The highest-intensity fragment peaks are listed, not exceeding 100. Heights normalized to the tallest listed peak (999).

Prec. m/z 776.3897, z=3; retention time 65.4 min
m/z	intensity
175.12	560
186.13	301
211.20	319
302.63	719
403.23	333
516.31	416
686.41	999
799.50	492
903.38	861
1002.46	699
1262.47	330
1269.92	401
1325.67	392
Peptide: VFHSSTDEVPDGEQLGIILDR
Posterior probability: 90%
PTMs: none | Calculated monoisotopic mass: 2326.1441 Da | Mass error: +1.4 ppm | Intensity explained: 64% | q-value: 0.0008 | Protein: Alanine--tRNA ligase (ALA1, A0A1L9UII1) | Position in protein: 572-592
Explained peaks: y1 (175.12); y3 (403.23); y4 (516.31); y6 (686.41); y7 (799.50); b8 (903.38); b9 (1002.46)

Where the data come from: The sample under study is from Aspergillus brasiliensis CBS 101740. Experimental condition: strain: CBS 101740; material: conidia; treatment: untreated control; dose: 0 J/cm2. The protease here was trypsin. Data were collected on Q Exactive HF.